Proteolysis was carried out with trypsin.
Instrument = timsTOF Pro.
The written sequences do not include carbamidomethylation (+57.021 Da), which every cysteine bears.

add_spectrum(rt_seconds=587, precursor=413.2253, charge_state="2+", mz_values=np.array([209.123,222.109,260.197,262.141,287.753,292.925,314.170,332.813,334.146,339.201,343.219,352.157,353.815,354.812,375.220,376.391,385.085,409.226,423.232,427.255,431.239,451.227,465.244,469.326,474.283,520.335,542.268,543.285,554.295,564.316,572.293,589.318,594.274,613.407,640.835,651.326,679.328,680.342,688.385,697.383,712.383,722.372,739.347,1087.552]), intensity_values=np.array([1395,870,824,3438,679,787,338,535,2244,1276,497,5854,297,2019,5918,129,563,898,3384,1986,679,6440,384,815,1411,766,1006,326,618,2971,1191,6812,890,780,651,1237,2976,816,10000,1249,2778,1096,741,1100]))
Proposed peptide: HVDVVEK
Confidence in the match: secure
Formula: C36H60N10O12 | Calculated mass: 824.4392 Da | Matched intensity: 57% | Backbone bonds with an ion: 5 of 6 | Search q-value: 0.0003 | Measured neutral mass: 824.436 Da | Order not shown by the fragments: V5-E6
Peak assignments: 375.220 y3, 474.283 y4, 589.318 y5, 688.385 y6, 352.157 b3, 451.227 b4, 679.328 b6, 572.293 y5-NH3, 334.146 b3-H2O, 423.232 a4, 314.170 VDV internal